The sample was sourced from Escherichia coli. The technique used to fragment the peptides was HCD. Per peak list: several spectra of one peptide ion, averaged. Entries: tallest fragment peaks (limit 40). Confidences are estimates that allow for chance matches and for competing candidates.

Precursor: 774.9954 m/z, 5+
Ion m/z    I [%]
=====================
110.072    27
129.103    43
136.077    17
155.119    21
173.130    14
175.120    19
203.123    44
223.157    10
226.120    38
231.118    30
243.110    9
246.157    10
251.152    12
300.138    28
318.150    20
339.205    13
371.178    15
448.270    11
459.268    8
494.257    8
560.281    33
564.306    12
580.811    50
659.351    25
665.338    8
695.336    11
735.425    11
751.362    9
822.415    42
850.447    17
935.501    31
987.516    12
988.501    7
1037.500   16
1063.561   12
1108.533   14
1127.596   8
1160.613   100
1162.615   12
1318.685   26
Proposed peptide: GC[Carbamidomethyl]VTVPDAIKGSSPTPQQDLVRVM[Oxidation]SAPQLYVGQEAR, fairly confident, 90%
Theoretical neutral mass: 3869.9404 Da; Organism: Escherichia coli
Peaks accounted for: y1 at 175.120; y2 at 246.157; y5 at 560.281; y6 at 659.351; y7 at 822.415; y8 at 935.501; y9 at 1063.561; y10 at 1160.613; y10 2+ at 580.811; y12 at 1318.685; internal PQ at 226.120; internal PQL at 339.205; imm Y at 136.077